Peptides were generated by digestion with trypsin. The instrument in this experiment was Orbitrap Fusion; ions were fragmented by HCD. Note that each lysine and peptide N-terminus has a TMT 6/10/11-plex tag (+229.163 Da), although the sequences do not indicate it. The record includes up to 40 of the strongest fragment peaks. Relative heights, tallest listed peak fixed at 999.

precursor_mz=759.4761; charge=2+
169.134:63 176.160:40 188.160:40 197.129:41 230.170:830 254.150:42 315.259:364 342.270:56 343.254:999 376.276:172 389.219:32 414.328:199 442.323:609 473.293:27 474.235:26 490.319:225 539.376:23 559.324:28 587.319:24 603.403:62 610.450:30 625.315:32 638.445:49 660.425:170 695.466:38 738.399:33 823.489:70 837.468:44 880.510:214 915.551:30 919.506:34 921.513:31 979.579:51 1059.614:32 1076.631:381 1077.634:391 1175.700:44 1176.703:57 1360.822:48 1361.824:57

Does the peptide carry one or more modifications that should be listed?
Modifications to report: none.

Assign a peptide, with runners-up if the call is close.
LVPVGYGINK
Conf.: secure

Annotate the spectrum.
376.276 y1 | 490.319 y2 | 603.403 y3 | 660.425 y4 | 823.489 y5 | 880.510 y6 | 979.579 y7 | 1076.631 y8 | 1175.700 y9 | 343.254 b1 | 442.323 b2 | 539.376 b3 | 638.445 b4 | 695.466 b5 | 915.551 b7 | 473.293 y2-NH3 | 1059.614 y8-NH3 | 315.259 a1 | 414.328 a2 | 610.450 a4 | 169.134 internal-VP-CO | 197.129 internal-VP | 254.150 internal-PVG | 474.235 internal-PVGYG | 587.319 internal-PVGYGI | 230.170 tag ion | 1077.634 y8 iso1 | 1176.703 y9 iso1

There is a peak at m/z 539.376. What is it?
The identity of the m/z 539.376 peak is b3: the first 3 residues (LVP), charge 1+.

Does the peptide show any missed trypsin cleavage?
None present.

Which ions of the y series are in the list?
y1, y2, y3, y4, y5, y6, y7, y8 and y9.